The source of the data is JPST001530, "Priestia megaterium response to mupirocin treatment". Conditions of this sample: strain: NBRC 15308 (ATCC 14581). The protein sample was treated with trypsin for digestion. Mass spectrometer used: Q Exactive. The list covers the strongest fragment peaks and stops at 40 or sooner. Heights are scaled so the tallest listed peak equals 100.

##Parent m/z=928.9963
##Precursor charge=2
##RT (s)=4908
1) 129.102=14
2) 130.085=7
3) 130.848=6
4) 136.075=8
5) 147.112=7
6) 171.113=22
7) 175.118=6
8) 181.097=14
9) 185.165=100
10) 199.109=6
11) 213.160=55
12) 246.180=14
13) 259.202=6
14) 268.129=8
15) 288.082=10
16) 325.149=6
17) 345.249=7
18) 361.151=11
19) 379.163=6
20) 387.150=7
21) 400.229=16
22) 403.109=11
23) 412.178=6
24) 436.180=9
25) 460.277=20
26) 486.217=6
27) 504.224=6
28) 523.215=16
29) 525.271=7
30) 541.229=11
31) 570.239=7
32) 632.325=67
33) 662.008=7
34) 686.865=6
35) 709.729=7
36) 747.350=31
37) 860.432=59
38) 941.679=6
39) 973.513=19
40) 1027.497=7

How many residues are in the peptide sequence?
Its length is 18 residues.

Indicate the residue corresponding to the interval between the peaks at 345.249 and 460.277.
Peak-to-peak difference 115.028; matches aspartate (D), residue mass 115.027.

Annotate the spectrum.
y1 +K	147.112
y2 +V	246.180
y3 +V	345.249
y4 +D	460.277
y6 +GD	632.325
y7 +D	747.350
y8 +L	860.432
y9 +I	973.513
b2 +LV	213.160
y1-H2O	129.102
y1-NH3	130.085
a2	185.165
int(PT-CO)	171.113
int(PT-H2O)	181.097
int(PT)	199.109
int(DGD)	288.082
int(GDDV)	387.150
int(DGDD)	403.109

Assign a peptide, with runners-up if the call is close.
LVEPTSGSLILDGDDVVK (firm, 99%)

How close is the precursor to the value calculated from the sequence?
Referenced to the computed m/z of 928.9962, the error is +0.1 ppm.

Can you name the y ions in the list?
y1, y2, y3, y4, y6, y7, y8 and y9.